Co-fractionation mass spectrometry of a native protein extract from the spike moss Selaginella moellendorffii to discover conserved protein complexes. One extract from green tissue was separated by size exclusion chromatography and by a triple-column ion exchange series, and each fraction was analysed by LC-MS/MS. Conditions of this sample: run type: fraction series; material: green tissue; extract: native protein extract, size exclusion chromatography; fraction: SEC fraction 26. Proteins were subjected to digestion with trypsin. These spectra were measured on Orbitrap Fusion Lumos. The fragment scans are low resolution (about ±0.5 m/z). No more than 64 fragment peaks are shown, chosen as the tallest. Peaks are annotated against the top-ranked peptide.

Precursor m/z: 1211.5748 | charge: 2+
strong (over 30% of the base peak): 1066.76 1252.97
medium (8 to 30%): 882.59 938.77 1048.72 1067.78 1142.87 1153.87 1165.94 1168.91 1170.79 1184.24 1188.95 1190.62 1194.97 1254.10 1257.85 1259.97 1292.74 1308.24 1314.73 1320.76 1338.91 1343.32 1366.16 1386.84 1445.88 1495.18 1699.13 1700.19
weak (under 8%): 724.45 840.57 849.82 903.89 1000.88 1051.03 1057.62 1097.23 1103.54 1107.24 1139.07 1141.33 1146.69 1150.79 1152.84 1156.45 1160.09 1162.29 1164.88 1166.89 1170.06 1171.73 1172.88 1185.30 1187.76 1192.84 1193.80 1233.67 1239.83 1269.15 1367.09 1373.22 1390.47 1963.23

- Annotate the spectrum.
  1066.76 y10; 1165.94 y11 +V; 1252.97 y12 +S; 1366.16 y13 +I; 1495.18 y14 +E; 1699.13 y16 +GF; 1000.88 y19++ +GED; 724.45 b7; 1057.62 b10 +GFE; 1170.79 b11 +I; 1257.85 b12 +S; 1963.23 b19; 1239.83 b12-H2O; 1338.91 b13-H2O; 1067.78 y10 M+1; 1166.89 y11 M+1; 1171.73 b11 M+1; 1254.10 y12 M+1; 1367.09 y13 M+1; 1700.19 y16 M+1

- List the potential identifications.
  TGYTGEDGFEISVPSEHGVELAK
Certainty: 0.99
Other possibilities: none

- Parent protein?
  Aminomethyltransferase (SELMODRAFT_162066, D8T8R4), residues 227 to 249.

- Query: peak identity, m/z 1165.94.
  At m/z 1165.94: y11, corresponding to the last 11 residues (VPSEHGVELAK), charge 1+.

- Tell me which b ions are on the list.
  b7, b10, b11, b12 and b19.